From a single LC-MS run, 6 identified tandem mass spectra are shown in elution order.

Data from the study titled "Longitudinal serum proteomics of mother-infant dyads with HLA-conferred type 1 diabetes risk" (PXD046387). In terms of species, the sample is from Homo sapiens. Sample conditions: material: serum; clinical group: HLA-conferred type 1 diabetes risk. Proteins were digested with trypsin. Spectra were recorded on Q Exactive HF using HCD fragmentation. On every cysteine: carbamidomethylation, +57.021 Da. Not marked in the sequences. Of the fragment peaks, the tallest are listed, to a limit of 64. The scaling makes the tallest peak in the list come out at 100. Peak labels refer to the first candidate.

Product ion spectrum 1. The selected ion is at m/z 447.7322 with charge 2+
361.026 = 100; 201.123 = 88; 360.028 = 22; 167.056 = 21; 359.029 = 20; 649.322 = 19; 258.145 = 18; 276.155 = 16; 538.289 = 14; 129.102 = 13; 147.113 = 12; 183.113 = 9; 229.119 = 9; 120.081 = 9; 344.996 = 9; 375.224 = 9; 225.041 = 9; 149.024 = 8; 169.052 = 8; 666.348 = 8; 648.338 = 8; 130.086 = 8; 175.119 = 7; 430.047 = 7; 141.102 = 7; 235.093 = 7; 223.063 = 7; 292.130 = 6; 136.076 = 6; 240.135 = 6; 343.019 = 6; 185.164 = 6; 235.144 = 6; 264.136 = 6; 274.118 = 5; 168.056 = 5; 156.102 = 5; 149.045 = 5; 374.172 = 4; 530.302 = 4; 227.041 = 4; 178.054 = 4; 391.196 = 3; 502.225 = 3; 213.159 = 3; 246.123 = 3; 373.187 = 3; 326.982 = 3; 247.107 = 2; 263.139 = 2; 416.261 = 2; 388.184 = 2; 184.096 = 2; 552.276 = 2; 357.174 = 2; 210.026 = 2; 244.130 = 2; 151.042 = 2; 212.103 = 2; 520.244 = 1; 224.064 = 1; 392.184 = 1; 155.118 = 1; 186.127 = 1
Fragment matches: 147.113 y_1 +K, 276.155 y_2 +E, 375.224 y_3 +V, 538.289 y_4 +Y, 666.348 y_5 +Q, 229.119 b_2 +DL, 357.174 b_3 +Q, 520.244 b_4 +Y, 129.102 y_1-H2O, 130.086 y_1-NH3, 258.145 y_2-H2O, 648.338 y_5-H2O, 649.322 y_5-NH3, 502.225 b_4-H2O, 201.123 a_2, 374.172 int(YVE-H2O), 391.196 int(QYV), 392.184 int(YVE), 136.076 immonium Y
Top hit: DLQYVEK
Match confidence: 98%
Theoretical neutral mass: 893.4494 Da
Precursor mass error: +0.4 ppm
Protein's organism: Homo sapiens
Order taken from the database: D1-L2

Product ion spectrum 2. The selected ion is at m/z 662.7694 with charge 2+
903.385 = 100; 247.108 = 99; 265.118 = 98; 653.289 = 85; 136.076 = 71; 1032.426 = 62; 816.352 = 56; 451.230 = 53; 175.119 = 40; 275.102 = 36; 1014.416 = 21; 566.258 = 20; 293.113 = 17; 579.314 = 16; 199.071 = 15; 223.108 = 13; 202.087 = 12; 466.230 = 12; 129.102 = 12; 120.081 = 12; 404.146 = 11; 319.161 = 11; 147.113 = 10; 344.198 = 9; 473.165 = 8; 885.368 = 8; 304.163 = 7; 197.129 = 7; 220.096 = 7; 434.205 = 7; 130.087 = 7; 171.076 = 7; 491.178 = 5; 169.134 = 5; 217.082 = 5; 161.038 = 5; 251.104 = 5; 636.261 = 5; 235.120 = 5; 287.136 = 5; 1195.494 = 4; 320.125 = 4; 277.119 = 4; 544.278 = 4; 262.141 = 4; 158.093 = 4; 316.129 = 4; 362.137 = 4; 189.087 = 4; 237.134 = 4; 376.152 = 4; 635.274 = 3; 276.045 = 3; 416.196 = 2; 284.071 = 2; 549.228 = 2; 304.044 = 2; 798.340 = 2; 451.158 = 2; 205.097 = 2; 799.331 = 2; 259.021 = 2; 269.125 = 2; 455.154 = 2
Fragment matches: 175.119 y_1 +R, 304.163 y_2 +E, 451.230 y_3 +F, 566.258 y_4 +D, 653.289 y_5 +S, 816.352 y_6 +Y, 903.385 y_7 +S, 1032.426 y_8 +E, 1195.494 y_9 +Y, 293.113 b_2 +EY, 158.093 y_1-NH3, 287.136 y_2-NH3, 434.205 y_3-NH3, 549.228 y_4-NH3, 635.274 y_5-H2O, 636.261 y_5-NH3, 798.340 y_6-H2O, 799.331 y_6-NH3, 885.368 y_7-H2O, 1014.416 y_8-H2O, 275.102 b_2-H2O, 404.146 b_3-H2O, 491.178 b_4-H2O, 265.118 a_2, 189.087 int(ES-CO), 199.071 int(ES-H2O), 217.082 int(ES), 223.108 int(SY-CO), 251.104 int(SY), 277.119 int(FE), 120.081 immonium F, 136.076 immonium Y
Top hit: EYESYSDFER
Match confidence: 99%
Theoretical neutral mass: 1323.5255 Da
Precursor mass error: -1.0 ppm
Protein's organism: Homo sapiens
Order taken from the database: none

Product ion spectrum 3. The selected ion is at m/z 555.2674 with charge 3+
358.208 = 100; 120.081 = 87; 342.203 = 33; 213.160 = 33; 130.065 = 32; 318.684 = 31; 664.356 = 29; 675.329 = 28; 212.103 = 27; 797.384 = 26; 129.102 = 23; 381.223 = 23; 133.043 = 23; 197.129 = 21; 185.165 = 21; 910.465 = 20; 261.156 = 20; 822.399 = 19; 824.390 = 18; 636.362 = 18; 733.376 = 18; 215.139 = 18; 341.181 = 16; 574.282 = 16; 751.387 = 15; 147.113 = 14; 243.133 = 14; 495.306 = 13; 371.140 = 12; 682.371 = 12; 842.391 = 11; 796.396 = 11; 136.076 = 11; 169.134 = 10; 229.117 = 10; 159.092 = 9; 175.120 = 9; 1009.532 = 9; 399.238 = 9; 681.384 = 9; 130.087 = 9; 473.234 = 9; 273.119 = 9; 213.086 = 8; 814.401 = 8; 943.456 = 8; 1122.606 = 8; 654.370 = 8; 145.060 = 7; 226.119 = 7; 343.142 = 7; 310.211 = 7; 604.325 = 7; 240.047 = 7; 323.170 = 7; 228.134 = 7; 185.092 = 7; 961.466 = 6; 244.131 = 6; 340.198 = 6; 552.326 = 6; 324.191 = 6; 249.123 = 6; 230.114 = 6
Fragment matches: 147.113 y_1 +K, 261.156 y_2 +N, 358.208 y_3 +P, 473.234 y_4 +D, 574.282 y_5 +T, 675.329 y_6 +T, 822.399 y_7 +F, 243.133 b_2 +EL, 399.238 b_3 +R, 682.371 b_5 +PW, 842.391 b_6 +C, 129.102 y_1-H2O, 130.087 y_1-NH3, 244.131 y_2-NH3, 340.198 y_3-H2O, 341.181 y_3-NH3, 381.223 b_3-H2O, 664.356 b_5-H2O, 824.390 b_6-H2O, 215.139 a_2, 654.370 a_5, 814.401 a_6, 185.092 int(DP-CO), 212.103 int(PN), 213.086 int(DP), 249.123 int(FT), 120.081 immonium F, 133.043 immonium C(cam), 159.092 immonium W
Top hit: ELRPWCFTTDPNK
Match confidence: 99%
Theoretical neutral mass: 1662.7824 Da
Precursor mass error: -1.2 ppm
Protein's organism: Homo sapiens
Order taken from the database: E1-L2, P4-W5

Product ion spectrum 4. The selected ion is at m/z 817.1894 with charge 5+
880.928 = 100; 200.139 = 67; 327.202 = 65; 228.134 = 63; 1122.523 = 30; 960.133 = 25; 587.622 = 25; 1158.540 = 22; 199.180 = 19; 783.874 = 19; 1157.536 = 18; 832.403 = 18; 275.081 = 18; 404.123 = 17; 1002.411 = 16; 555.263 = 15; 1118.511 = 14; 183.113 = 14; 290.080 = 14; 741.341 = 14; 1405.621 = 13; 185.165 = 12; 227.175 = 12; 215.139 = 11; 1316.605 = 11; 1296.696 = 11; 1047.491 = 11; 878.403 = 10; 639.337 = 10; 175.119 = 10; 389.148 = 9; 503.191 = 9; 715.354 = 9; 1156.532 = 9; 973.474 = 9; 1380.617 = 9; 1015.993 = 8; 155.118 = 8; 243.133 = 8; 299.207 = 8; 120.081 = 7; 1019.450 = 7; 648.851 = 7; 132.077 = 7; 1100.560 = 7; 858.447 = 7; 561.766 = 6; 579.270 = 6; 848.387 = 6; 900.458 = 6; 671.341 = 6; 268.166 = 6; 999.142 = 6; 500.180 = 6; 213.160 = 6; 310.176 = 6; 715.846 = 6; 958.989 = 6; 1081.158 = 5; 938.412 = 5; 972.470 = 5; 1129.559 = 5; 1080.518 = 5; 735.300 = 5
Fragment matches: 175.119 y_1 +R, 555.263 y_5, 741.341 y_6 +W, 878.403 y_7 +H, 1122.523 y_9 +PF, 561.766 y_9²⁺, 1316.605 y_11 +GH, 715.354 y_12²⁺ +L, 783.874 y_13²⁺ +H, 832.403 y_14²⁺ +P, 880.928 y_15²⁺ +P, 587.622 y_15³⁺, 1015.993 y_18²⁺ +NGV, 1129.559 y_20²⁺ +NI, 960.133 y_25³⁺, 1047.491 y_27³⁺ +FD, 1080.518 y_28³⁺ +V, 228.134 b_2 +NL, 327.202 b_3 +V, 848.387 b_14²⁺, 310.176 b_3-NH3, 200.139 a_2, 299.207 a_3, 185.165 int(LV-CO), 213.160 int(LV), 275.081 int(NC), 290.080 int(CE), 389.148 int(CEV), 404.123 int(NCE), 503.191 int(NCEV), 639.337 int(PPHLGH), 120.081 immonium F
Top hit: NLVINCEVFDPQEHENINGVPPHLGHPFHWGGHER
Match confidence: 99%
Theoretical neutral mass: 4080.9190 Da
Precursor mass error: -2.1 ppm
Protein's organism: Homo sapiens
Order taken from the database: N1-L2, I4-E7, F9-D10, P11-H14, N16-I17, N18-V20, G25-H26, P27-F28, G31-E34

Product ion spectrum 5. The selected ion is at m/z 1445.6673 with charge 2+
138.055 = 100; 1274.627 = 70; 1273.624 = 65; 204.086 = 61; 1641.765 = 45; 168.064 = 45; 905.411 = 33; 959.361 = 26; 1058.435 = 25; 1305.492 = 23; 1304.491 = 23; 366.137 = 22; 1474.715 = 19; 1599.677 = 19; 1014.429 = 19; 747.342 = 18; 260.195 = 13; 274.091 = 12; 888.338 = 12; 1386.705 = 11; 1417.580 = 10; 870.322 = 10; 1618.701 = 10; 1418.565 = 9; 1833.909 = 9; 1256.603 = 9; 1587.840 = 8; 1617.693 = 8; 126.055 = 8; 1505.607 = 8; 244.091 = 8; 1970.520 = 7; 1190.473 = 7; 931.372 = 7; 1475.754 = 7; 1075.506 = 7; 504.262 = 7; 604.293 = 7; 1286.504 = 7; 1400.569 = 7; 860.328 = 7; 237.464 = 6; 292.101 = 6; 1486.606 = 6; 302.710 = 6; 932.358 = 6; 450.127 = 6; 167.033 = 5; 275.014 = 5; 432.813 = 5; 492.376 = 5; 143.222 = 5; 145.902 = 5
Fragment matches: 260.195 y_2 +LK, 504.262 y_4 +ED, 747.342 y_6 +NE, 905.411 y_8 +SA, 1075.506 y_10 +GI, 1273.624 y_12 +PT, 1386.705 y_13 +L, 888.338 b_9, 959.361 b_10 +A, 1058.435 b_11 +V, 1304.491 b_13 +MD, 1417.580 b_14 +I, 1617.693 b_16 +SL, 1256.603 y_12-NH3, 870.322 b_9-H2O, 1286.504 b_13-H2O, 1486.606 b_15-H2O, 1599.677 b_16-H2O, 860.328 a_9, 931.372 a_10, 1274.627 y_12 M+1, 1305.492 b_13 M+1, 1618.701 b_16 M+1
Top hit: EESSSGSSHAVMDISLPTGISANEEDLK
Match confidence: 90%
Theoretical neutral mass: 2889.3186 Da
Precursor mass error: +0.5 ppm
Protein's organism: Homo sapiens
Order taken from the database: E1-H9, M12-D13, P17-T18, G19-I20, S21-A22, N23-E24, E25-D26, L27-K28

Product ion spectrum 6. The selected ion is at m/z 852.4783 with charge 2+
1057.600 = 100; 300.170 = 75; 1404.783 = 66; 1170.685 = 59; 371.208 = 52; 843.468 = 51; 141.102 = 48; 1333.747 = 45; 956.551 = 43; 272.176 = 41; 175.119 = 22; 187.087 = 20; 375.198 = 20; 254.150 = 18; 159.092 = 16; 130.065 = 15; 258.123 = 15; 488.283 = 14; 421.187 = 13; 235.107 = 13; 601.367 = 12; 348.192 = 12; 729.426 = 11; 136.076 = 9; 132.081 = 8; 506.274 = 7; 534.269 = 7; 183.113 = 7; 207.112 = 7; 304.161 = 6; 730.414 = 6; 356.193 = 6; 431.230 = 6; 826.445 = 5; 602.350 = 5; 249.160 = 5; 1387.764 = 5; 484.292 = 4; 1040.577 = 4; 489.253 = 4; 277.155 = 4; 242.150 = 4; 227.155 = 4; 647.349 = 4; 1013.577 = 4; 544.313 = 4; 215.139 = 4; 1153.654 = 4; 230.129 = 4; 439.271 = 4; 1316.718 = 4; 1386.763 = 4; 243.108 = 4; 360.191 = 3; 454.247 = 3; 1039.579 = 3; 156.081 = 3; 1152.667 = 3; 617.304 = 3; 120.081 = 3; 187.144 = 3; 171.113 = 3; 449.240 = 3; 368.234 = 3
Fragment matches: 175.119 y_1 +R, 304.161 y_2 +E, 375.198 y_3 +A, 488.283 y_4 +L, 601.367 y_5 +L, 729.426 y_6 +Q, 843.468 y_7 +N, 956.551 y_8 +I, 1057.600 y_9 +T, 1170.685 y_10 +L, 1333.747 y_11 +Y, 1404.783 y_12 +A, 300.170 b_2 +LW, 371.208 b_3 +A, 534.269 b_4 +Y, 647.349 b_5 +L, 826.445 y_7-NH3, 1040.577 y_9-NH3, 1152.667 y_10-H2O, 1153.654 y_10-NH3, 1316.718 y_11-NH3, 1386.763 y_12-H2O, 1387.764 y_12-NH3, 272.176 a_2, 506.274 a_4, 187.144 int(LT-CO), 207.112 int(AY-CO), 215.139 int(LT), 230.129 int(WA-CO), 235.107 int(AY), 242.150 int(QL), 243.108 int(NQ), 249.160 int(YL-CO), 258.123 int(WA), 277.155 int(YL), 348.192 int(AYL), 356.193 int(INQ), 421.187 int(WAY), 449.240 int(AYLT), 136.076 immonium Y, 159.092 immonium W
Top hit: LWAYLTINQLLAER
Match confidence: 99%
Theoretical neutral mass: 1702.9406 Da
Precursor mass error: +0.8 ppm
Protein's organism: Homo sapiens
Order taken from the database: L1-W2